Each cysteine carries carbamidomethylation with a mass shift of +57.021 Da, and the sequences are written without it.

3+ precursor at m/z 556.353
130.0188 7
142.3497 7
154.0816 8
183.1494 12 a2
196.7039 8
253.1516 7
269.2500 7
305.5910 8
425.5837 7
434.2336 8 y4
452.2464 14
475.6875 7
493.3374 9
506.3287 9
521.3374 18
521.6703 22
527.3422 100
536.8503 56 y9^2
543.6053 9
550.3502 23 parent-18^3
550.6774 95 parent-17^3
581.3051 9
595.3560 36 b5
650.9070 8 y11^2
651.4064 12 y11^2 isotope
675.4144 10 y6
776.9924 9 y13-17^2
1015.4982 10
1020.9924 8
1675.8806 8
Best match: PLRLDIKRKLTARS 90%
Monoisotopic mass: 1666.0366 Da
Intensity explained: 49%
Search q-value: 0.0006
Protein: Coatomer subunit beta' (LOC113504086, A0A7E5WNS7)
Residues whose order the peaks leave open: P1-R3, L4-D5, I6-R8, K9-L10, T11-S14

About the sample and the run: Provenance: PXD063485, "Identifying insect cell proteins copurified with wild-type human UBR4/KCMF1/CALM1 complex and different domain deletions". This one is from Trichoplusia ni. Sample conditions: strain: High Five cells; material: purified recombinant human UBR4/KCMF1/CALM1 complex with copurified insect proteins; extract: HisTrap affinity and size-exclusion purification. The enzyme used for digestion was Asp-N. Fragment spectra were generated by HCD and measured on Orbitrap Exploris 480.